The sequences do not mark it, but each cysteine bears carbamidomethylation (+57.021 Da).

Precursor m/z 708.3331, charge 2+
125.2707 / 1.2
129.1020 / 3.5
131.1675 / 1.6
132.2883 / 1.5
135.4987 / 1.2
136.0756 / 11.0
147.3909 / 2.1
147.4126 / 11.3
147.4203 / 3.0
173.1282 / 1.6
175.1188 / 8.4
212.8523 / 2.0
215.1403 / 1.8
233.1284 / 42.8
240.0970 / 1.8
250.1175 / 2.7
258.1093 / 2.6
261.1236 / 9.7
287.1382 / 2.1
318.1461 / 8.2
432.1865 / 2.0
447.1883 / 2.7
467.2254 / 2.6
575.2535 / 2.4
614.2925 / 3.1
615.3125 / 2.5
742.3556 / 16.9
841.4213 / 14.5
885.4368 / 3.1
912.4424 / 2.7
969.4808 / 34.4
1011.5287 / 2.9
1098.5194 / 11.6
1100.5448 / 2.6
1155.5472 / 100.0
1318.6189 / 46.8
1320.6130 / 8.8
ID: PYGEGAVQFYER 99%
Formula: C65H90N16O20 | Calculated mass: 1414.6517 Da | Mass error: -0.1 ppm | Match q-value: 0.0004 | Precursor neutral mass: 1414.652 Da | Order not shown by the fragments: G5-A6, Y10-E11
Fragment matches: 136.0756 [imm Y]; 175.1188 [y1]; 233.1284 [a2]; 240.0970 [int EGA-H2O]; 258.1093 [int EGA]; 261.1236 [b2]; 287.1382 [y2-NH3]; 318.1461 [b3]; 447.1883 [b4]; 467.2254 [y3]; 575.2535 [b6]; 614.2925 [y4]; 742.3556 [y5]; 841.4213 [y6]; 969.4808 [y8]; 1098.5194 [y9]; 1155.5472 [y10]; 1318.6189 [y11]

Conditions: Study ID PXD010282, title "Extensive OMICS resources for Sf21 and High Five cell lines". Organisms in this study: Spodoptera frugiperda and Trichoplusia ni. Sample details: strain: High Five; material: cells; extract: tryptic peptides, high pH reversed-phase prefractionated; method: MaxQuant Andromeda peak list, HCD FTMS. Protein cleavage by trypsin. Fragments with a clear isotope pattern were recalculated as singly charged ions.